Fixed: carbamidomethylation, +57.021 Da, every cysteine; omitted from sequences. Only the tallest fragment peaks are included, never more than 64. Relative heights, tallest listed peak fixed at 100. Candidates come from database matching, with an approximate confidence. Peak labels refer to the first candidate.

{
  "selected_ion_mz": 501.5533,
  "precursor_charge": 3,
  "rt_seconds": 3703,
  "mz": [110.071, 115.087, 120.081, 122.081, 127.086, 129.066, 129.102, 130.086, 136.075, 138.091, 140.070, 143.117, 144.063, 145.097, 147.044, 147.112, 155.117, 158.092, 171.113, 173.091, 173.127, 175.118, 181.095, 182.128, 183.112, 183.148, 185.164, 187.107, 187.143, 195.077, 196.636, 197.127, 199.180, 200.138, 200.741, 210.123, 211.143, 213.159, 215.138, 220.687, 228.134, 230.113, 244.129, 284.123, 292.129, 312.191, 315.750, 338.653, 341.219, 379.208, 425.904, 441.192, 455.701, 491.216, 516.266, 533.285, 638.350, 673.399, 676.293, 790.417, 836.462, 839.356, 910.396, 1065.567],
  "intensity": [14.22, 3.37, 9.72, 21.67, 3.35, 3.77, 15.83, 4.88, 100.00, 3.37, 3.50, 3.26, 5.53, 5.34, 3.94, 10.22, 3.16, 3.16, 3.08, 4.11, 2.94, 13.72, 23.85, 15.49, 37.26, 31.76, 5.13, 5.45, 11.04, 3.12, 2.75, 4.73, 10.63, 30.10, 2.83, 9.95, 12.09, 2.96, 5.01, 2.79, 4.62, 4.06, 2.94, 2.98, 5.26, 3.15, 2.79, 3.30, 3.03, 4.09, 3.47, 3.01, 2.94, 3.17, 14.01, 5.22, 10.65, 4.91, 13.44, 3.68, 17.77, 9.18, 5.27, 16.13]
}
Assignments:
175.118 → y1
379.208 → y3
516.266 → y4
676.293 → y5
338.653 → y5(2+)
839.356 → y6
910.396 → y7
455.701 → y7(2+)
491.216 → y8(2+)
292.129 → b2
158.092 → y1-NH3
244.129 → int TAA
110.071 → H immonium
120.081 → F immonium
136.075 → Y immonium
Interpretation: YQETAAYCHFGR
Estimated confidence: 99%
Runners-up: none in contention
Calculated mass: 1501.6408 Da

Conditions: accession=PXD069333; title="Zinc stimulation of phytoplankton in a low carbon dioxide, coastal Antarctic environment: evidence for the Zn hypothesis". Conditions of this sample: organism: marine phytoplankton community (marine metagenome); material: seawater particulate biomass on GFF filter; setting: coastal Antarctic surface ocean, shipboard incubation; treatment: zinc. The peptides result from digestion with trypsin. The mass spectrometer used for acquisition was Orbitrap Fusion.